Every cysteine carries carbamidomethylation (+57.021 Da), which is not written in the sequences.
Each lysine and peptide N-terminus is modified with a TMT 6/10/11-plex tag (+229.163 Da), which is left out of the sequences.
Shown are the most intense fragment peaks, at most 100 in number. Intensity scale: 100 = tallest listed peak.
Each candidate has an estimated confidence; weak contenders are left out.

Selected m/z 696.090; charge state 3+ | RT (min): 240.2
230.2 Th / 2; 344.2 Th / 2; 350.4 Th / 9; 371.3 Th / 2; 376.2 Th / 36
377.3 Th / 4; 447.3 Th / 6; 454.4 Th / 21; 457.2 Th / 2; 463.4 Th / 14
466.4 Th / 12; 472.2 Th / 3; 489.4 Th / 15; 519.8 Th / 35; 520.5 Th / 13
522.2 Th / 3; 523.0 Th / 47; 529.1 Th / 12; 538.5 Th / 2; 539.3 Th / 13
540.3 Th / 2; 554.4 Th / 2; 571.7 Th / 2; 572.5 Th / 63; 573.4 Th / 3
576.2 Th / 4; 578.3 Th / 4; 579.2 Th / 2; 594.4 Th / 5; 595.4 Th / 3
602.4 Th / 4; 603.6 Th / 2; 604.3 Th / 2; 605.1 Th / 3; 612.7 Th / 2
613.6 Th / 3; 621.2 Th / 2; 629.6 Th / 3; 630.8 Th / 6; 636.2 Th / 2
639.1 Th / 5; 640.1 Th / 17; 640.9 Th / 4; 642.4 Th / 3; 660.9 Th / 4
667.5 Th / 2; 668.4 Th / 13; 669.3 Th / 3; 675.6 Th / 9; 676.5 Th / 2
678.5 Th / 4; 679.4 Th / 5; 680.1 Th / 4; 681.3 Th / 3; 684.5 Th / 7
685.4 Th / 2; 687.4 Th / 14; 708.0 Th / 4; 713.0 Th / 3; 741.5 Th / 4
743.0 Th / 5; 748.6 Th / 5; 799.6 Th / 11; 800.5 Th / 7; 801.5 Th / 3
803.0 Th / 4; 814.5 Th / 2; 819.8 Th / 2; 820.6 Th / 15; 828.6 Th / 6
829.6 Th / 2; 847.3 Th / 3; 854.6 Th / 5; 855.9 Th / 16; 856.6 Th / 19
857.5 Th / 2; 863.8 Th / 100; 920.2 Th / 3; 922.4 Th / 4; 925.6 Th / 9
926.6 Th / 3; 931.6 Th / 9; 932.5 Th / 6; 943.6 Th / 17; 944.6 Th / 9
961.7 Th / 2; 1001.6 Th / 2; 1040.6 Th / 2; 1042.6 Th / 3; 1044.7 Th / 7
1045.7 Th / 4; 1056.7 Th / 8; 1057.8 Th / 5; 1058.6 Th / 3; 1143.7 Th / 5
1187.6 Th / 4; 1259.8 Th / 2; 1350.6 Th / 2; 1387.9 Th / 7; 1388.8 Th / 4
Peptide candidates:
1) GVSLTLMLVDEPLLK (0.99)
Modified residues: only the fixed ones; Monoisotopic mass: 2085.2525 Da; Share of listed intensity explained: 40%; Bond coverage: 9 of 14; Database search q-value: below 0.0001; Source protein: Triokinase/FMN cyclase (Tkfc, Q4KLZ6); Position in protein: 311-325; Order not shown by the fragments: G1-T5, L6-M7
Fragment ions:
| m/z | ion |
|---|---|
| 376.2 | y_1 |
| 489.4 | y_2 |
| 602.4 | y_3 |
| 350.4 | y_4²⁺ |
| 828.6 | y_5 |
| 943.6 | y_6 |
| 1042.6 | y_7 |
| 578.3 | y_8²⁺ |
| 687.4 | b_5 |
| 931.6 | b_7 |
| 466.4 | b_7²⁺ |
| 1044.7 | b_8 |
| 523.0 | b_8²⁺ |
| 1143.7 | b_9 |
| 572.5 | b_9²⁺ |
| 1387.9 | b_11 |
| 799.6 | b_13²⁺ |
| 855.9 | b_14²⁺ |
| 925.6 | y_6-H2O |
| 377.3 | y_1 isotope |
| 603.6 | y_3 isotope |
| 829.6 | y_5 isotope |
| 932.5 | b_7 isotope |
| 944.6 | y_6 isotope |
| 1045.7 | b_8 isotope |
| 1388.8 | b_11 isotope |

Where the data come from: This one is from Rattus norvegicus. Conditions of this sample: strain: Han Wistar (RjHan:WI); time: 12 weeks on diet; diet: CDAA and CSAA animals mixed in one TMT plex. The peptides result from digestion with trypsin. The spectra come from Orbitrap Fusion Lumos, and fragmentation was by CID. Low-resolution MS/MS; allow 0.5 m/z on fragment masses.